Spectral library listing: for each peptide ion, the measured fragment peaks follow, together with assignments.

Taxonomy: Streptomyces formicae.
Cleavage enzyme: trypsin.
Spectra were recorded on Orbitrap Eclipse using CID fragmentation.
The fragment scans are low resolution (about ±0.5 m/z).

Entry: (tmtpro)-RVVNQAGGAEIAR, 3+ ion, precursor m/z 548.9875
  (175.08,50) = y(1)
  (289.14,62)
  (359.24,101) = y(3)
  (366.67,48)
  (418.31,60)
  (442.77,52)
  (451.31,103) = b(5)(2+)
  (460.90,59)
  (471.24,48) = y(4)-NH3
  (478.44,73)
  (482.86,86)
  (483.74,53)
  (486.86,87) = b(6)(2+)
  (488.34,49) = y(4)
  (491.87,141)
  (495.09,73)
  (496.29,195)
  (496.79,74)
  (505.33,65)
  (508.05,109)
  (513.23,83)
  (514.05,999)
  (515.42,66) = b(7)(2+)
  (516.88,98)
  (517.37,59)
  (518.33,48)
  (522.70,411)
  (526.77,60)
  (527.66,77)
  (528.19,85)
  (530.77,290)
  (531.35,337)
  (532.33,112)
  (537.03,275)
  (539.83,272)
  (540.36,157)
  (540.88,93)
  (543.27,331)
  (566.75,122)
  (567.18,79)
  (579.31,53) = b(9)(2+)
  (643.86,369) = b(10)(2+)
  (644.39,174)
  (673.19,73)
  (673.52,63) = y(7)
  (674.38,56)
  (700.63,253) = b(11)(2+)
  (735.95,155) = b(12)(2+)
  (736.42,93)
  (742.33,66)
  (742.96,327)
  (743.51,200)
  (743.96,171)
  (744.44,383) = y(8)
  (744.92,336)
  (745.49,578)
  (746.01,260)
  (746.47,92)
  (758.45,59)
  (759.42,74)
  (808.39,67)
  (940.61,61)
  (941.47,61)
  (942.61,83)
Reliability: almost certain, 99%

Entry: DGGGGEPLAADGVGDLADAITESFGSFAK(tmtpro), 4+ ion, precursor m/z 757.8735
  (281.04,217)
  (323.25,156)
  (451.38,884) = y(1)
  (452.31,214) = y(1)+i
  (473.16,196) = b(6)
  (503.08,187)
  (508.40,178)
  (522.37,999) = y(2)
  (523.38,264) = y(2)+i
  (524.32,129)
  (562.16,114)
  (589.36,121)
  (637.43,235)
  (639.35,235) = y(9)(2+)
  (639.96,225)
  (669.42,168) = y(3)
  (681.84,237)
  (683.29,121) = b(8)
  (691.30,216) = b(16)(2+)
  (691.77,156)
  (692.28,202)
  (695.73,113)
  (696.38,335)
  (697.88,120)
  (702.98,129)
  (714.68,522)
  (715.15,336)
  (722.28,170)
  (722.99,187)
  (723.32,161)
  (726.81,210) = b(17)(2+)
  (727.49,335)
  (731.38,121) = y(11)(2+)
  (731.93,146)
  (738.29,148)
  (740.42,797)
  (784.32,129) = b(18)(2+)
  (789.37,132)
  (819.89,168)
  (820.36,321) = b(19)(2+)
  (820.90,116)
  (824.38,135)
  (824.90,343) = y(13)(2+)
  (825.47,264) = b(10)
  (827.32,132)
  (830.63,133)
  (831.10,198)
  (836.83,109)
  (860.39,183)
  (876.37,182)
  (876.89,292) = b(20)(2+)
  (877.42,184)
  (883.39,110)
  (927.42,246) = b(21)(2+)
  (927.94,192)
  (967.47,207) = y(16)(2+)
  (968.02,151)
  (982.94,119)
  (997.41,111) = b(12)
  (1022.05,109)
  (1096.51,134) = b(13)
  (1097.51,102) = b(13)+i
  (1268.52,147) = b(15)
  (1269.58,167)
Reliability: almost certain, 99%